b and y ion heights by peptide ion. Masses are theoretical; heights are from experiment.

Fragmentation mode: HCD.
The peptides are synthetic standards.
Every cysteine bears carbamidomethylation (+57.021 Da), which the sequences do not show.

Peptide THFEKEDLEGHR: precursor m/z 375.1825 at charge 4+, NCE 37
156.5926|290 y_2^2;
175.1190|870 y_1;
185.1033|160 y_3^2;
239.1139|760 b_2;
249.6246|30 y_4^2;
306.1666|40 y_5^2;
312.1779|260 y_2;
322.1635|80 b_5^2;
334.1627|70 b_8^3;
363.6801|20 y_6^2;
369.1993|1000 y_3;
386.1823|310 b_3;
386.6848|10 b_6^2;
428.2014|10 y_7^2;
444.1983|50 b_7^2;
492.2489|20 y_8^2;
498.2419|660 y_4;
515.2249|80 b_4;
611.3260|190 y_5;
643.3198|20 b_5;
726.3529|130 y_6;
772.3624|10 b_6;
855.3955|90 y_7;
887.3893|20 b_7

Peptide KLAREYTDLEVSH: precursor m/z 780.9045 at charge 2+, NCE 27
156.0768|1000 y_1;
243.1088|760 y_2;
342.1772|160 y_3;
469.3245|30 b_4;
471.2198|70 y_4;
489.2562|40 b_8^2;
545.7982|60 b_9^2;
584.3038|150 y_5;
610.3195|290 b_10^2;
659.8537|160 b_11^2;
703.3698|150 b_12^2;
716.8570|70 y_12^2;
977.5051|290 b_8;
1090.5891|60 b_9;
1219.6317|260 b_10;
1318.7002|270 b_11;
1405.7322|150 b_12

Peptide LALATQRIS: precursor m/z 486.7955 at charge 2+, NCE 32
185.1284|890 b_2;
298.2125|220 b_3;
302.6743|40 y_5^2;
375.2350|80 y_3;
503.2936|190 y_4;
604.3413|860 y_5;
675.3784|1000 y_6;
754.4570|60 b_7;
788.4625|790 y_7;
859.4996|440 y_8